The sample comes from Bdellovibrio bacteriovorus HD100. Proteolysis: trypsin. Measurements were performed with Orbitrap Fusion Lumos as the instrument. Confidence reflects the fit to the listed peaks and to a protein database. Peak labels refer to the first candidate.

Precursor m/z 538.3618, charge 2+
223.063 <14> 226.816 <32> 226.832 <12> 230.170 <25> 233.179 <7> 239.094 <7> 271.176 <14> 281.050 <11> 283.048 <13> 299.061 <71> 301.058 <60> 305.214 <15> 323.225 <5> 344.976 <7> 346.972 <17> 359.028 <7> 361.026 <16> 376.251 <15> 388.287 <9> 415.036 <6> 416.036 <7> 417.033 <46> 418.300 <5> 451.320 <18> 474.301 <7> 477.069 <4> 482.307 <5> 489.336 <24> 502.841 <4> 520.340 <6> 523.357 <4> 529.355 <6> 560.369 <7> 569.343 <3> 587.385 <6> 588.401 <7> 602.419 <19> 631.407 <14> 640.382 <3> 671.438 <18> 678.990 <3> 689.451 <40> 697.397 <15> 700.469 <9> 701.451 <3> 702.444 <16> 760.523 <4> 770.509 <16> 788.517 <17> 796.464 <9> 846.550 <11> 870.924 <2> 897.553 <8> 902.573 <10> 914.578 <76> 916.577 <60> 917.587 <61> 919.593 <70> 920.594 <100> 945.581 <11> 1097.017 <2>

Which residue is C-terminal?
The residue is arginine (R).

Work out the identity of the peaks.
474.301 → y4+
587.385 → y5+
700.469 → y6+
376.251 → b1+
489.336 → b2+
602.419 → b3+
689.451 → b4+
788.517 → b5+
271.176 → y2-NH3+
671.438 → b4-H2O+
770.509 → b5-H2O+
760.523 → a5+
529.355 → precursor-H2O++
305.214 → whole tag

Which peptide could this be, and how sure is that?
{"(tmtpro)-ALLSVLR": "fairly confident"}

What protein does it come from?
histidine kinase (Bd3450, Q6MHT8), residues 188 to 194.

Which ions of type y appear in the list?
y4, y5 and y6.

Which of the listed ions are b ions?
b1, b2, b3, b4 and b5.